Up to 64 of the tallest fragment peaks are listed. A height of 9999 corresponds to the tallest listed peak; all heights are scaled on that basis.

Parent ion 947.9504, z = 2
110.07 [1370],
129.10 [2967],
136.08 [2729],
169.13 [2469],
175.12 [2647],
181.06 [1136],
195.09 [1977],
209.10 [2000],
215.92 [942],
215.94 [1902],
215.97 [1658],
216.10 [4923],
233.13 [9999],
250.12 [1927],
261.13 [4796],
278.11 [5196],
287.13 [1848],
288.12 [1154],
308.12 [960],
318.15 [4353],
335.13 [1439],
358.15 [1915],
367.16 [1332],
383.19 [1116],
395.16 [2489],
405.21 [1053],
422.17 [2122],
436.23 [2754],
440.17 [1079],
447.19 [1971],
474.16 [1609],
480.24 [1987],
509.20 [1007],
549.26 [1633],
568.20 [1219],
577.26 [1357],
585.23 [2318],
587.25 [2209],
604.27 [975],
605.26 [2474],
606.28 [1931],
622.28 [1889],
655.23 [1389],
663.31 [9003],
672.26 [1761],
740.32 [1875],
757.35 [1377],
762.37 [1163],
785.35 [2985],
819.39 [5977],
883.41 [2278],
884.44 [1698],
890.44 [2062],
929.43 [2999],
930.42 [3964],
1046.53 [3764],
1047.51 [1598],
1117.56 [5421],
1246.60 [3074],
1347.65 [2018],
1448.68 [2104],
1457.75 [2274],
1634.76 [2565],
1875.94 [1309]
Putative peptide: M[Oxidation]IGETTEAVGAGVGGGSSGNK
Conf.: highly likely, 90%
Not ruled out: none
Modifications: oxidation on M1
Mass error: +6.6 ppm
Intensity explained: 49%
Cleavages seen: 15 of 20
Protein: Clp R domain-containing protein (LOC100825356, I1ITH3)
Residues: 229-249
Organism: Brachypodium distachyon
Order not shown by the fragments: M1-I2, V9-G10, G16-S17, S18-G19, N20-K21
Fragment ions: 129.10: y1-H2O, 233.13: a2, 261.13: b2, 288.12: GET internal, 318.15: b3, 383.19: b4-CH4SO, 405.21: y4, 447.19: b4, 549.26: y6, 606.28: y7, 663.31: y8, 762.37: y9, 819.39: y10, 884.44: b9-CH4SO, 890.44: y11, 929.43: y12-H2O, 930.42: b9-H2O, 1046.53: y13, 1117.56: y14, 1246.60: y15, 1347.65: y16, 1448.68: y17, 1634.76: b19

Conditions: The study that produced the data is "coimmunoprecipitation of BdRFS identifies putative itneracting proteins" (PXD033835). The biological source of the sample is Brachypodium distachyon. Enzymatic digestion was performed using trypsin. Acquired on Q Exactive HF. The peak lists were processed by MaxQuant, which moves fragments of known charge to their 1+ m/z.